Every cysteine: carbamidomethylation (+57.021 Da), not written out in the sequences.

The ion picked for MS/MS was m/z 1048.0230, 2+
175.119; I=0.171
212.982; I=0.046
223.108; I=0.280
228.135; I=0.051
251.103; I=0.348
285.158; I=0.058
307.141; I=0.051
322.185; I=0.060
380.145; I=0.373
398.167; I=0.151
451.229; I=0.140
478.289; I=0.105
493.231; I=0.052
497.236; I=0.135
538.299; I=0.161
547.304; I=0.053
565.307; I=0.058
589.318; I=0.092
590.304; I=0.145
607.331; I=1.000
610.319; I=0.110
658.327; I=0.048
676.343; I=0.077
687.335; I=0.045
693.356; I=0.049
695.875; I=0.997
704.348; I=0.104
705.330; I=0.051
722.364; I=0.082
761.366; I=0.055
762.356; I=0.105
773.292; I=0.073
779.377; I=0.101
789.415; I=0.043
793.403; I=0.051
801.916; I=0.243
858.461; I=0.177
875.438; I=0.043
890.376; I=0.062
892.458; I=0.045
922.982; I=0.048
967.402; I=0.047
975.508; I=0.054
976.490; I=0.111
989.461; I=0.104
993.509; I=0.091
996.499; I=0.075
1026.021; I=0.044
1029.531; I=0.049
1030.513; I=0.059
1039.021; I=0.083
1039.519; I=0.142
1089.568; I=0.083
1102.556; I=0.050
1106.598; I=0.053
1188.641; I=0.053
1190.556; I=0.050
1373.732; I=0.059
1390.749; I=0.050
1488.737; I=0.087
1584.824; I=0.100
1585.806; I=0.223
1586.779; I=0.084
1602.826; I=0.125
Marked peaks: y1 +R 175.119 | y2 +F 322.185 | y3 +R 478.289 | y4 +E 607.331 | y5 +N[+0.9840] 722.364 | y6 +G 779.377 | y7 +I 892.458 | y8 +T 993.509 | y9 +I 1106.598 | y12 +GQV 1390.749 | y12 2+ 695.875 | y14 +PD 1602.826 | y14 2+ 801.916 | y15 2+ +L 858.461 | y16 2+ +E 922.982 | b2 +SY 251.103 | b3 +E 380.145 | b4 +L 493.231 | b8 890.376 | b9 +V 989.461 | b10 +I 1102.556 | b14 1488.737 | y4-H2O 589.318 | y4-NH3 590.304 | y5-H2O 704.348 | y5-NH3 705.330 | y6-H2O 761.366 | y6-NH3 762.356 | y7-NH3 875.438 | y8-H2O 975.508 | y8-NH3 976.490 | y9-NH3 1089.568 | y10-NH3 1188.641 | y12-NH3 1373.732 | y14-H2O 1584.824 | y14-NH3 1585.806 | y14-NH3 2+ 793.403 | a2 223.108 | precursor-H2O 2+ 1039.021 | precursor-NH3 2+ 1039.519 | int(QV) 228.135 | int(GQV) 285.158 | int(PDGQ) 398.167 | int(PDGQV) 497.236 | int(PDGQVI) 610.319
Best match: SYELPDGQVITIGN[+0.9840]ERFR [99%]
Calculated monoisotopic mass: 2094.0382 Da
Mass error: -3.2 ppm
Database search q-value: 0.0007
Neutral mass: 2094.031 Da

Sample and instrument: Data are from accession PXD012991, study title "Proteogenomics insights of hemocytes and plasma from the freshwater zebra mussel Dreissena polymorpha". The sample was taken from Dreissena polymorpha. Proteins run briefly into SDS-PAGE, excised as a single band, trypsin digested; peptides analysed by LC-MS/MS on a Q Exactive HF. The enzyme used for digestion was trypsin.